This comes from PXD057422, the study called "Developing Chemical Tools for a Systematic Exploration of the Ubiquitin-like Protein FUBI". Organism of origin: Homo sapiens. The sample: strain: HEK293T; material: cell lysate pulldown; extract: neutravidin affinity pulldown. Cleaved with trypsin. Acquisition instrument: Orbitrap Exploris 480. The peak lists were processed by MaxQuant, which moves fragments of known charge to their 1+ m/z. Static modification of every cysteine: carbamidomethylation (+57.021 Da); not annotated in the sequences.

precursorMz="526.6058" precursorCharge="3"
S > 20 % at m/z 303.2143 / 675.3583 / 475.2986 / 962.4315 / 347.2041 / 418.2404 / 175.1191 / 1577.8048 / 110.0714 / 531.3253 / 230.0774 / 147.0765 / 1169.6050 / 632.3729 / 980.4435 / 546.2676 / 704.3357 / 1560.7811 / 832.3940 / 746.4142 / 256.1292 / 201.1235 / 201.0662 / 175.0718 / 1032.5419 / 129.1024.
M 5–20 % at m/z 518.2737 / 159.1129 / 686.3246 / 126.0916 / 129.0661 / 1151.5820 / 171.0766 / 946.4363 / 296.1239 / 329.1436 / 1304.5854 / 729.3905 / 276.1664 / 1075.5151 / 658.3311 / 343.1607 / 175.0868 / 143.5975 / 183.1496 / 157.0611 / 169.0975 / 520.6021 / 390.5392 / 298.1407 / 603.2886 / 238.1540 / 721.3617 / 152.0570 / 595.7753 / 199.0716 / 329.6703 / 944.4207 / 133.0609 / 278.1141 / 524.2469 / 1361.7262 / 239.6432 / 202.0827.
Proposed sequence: ESPLHGTQNTIN[Ammonia-loss]KR - 0.25; alternatively ESPLHGTQN[Ammonia-loss]TINKR - 0.10; alternatively none of these - 0.65
The peaks do not settle the modification site.
Marked peaks, taking the likeliest candidate: 110.07: Imm-H, 143.60: y2-NH3^2, 175.12: y1, 199.07: b2-H2O, 296.12: b3-H2O, 303.21: y2, 520.60: parent-H2O^3, 524.25: b10-H2O^2, 546.27: b5-H2O, 603.29: b6-H2O, 704.34: b7-H2O, 832.39: b8-H2O, 946.44: b9-H2O, 1151.58: y10, 1361.73: y12, 1577.80: parent